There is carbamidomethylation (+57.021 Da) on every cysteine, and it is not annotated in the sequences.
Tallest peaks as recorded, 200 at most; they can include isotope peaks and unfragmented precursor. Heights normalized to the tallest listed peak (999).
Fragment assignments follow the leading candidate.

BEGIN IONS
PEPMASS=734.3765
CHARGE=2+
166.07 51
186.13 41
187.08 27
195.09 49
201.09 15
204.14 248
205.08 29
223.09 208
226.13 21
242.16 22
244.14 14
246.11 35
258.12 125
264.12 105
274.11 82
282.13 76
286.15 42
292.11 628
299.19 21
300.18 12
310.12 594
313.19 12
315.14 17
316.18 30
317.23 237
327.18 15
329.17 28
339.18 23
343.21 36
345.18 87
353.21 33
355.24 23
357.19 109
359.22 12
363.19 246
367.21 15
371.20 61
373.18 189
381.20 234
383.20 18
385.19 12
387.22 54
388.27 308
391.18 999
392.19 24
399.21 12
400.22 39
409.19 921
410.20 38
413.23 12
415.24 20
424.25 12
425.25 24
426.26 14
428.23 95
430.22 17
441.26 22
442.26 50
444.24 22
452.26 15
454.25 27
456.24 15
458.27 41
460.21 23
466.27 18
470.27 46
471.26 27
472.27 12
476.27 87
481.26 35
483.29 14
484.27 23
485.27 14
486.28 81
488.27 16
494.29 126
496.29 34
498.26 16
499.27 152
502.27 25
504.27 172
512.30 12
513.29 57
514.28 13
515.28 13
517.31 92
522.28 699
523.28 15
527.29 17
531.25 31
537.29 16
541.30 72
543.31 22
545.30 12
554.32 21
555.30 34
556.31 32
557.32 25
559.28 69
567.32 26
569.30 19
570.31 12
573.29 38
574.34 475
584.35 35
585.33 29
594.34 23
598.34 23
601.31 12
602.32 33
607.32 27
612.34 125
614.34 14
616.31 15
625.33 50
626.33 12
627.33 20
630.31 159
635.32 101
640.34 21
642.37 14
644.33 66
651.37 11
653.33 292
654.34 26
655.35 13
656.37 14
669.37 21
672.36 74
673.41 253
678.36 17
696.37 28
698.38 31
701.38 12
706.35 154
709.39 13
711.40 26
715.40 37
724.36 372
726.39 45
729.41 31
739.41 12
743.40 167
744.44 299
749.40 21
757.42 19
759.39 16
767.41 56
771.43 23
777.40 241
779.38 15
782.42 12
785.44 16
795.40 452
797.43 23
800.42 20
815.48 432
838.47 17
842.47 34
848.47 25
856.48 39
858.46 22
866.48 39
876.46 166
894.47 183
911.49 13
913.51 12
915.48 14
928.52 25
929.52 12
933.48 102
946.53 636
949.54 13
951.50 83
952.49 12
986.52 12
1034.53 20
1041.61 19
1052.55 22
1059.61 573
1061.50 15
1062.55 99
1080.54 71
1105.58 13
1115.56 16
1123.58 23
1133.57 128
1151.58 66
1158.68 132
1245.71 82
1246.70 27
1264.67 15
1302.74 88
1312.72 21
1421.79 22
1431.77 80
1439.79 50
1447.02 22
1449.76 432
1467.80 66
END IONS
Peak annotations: y2 204.14, y3 317.23, y4 388.27, y5 517.31, y6 574.34, y7 673.41, y8 744.44, y9 815.48, y10 946.53, y11 1059.61, y12 1158.68, y13 1245.71, y14 1302.74, b1 166.07, b2 223.09, b3 310.12, b4 409.19, b5 522.28, b6 653.33, b7 724.36, b8 795.40, b9 894.47, b10 951.50, b10 2+ 476.27, b11 1080.54, b12 1151.58, y2-H2O 186.13, y3-H2O 299.19, y4-NH3 371.20, y5-H2O 499.27, y8-H2O 726.39, y9-H2O 797.43, y10-H2O 928.52, b3-H2O 292.11, b4-H2O 391.18, b5-H2O 504.27, b6-H2O 635.32, b7-H2O 706.35, b8-H2O 777.40, b9-H2O 876.46, b10-H2O 933.48, b11-H2O 1062.55, b12-H2O 1133.57, a2 195.09, a3 282.13, a4 381.20, a5 494.29, a6 625.33, a7 696.37, a8 767.41, a9 866.48, a11 1052.55, a12 1123.58, b4 M+1 410.20, b5 M+1 523.28, b6 M+1 654.34, b10 M+1 952.49
Top hit: (fo)-HGSVIMAAVGEAIGK [probable]
Formula: C63H106N18O20S
Monoisotopic mass: 1466.7551 Da
Mass error: -11.4 ppm
Explained intensity: 70%
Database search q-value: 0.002
From protein: Alpha-2 globin (Q19LH2)
Taxon: Sparus aurata
Measured neutral mass: 1466.738 Da

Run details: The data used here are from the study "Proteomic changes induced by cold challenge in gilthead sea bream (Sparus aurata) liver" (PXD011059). In terms of species, the sample is from Sparus aurata. The protein sample was treated with trypsin for digestion. MS/MS acquired on Q-Tof Ultima. Low-resolution MS/MS; allow 0.5 m/z on fragment masses.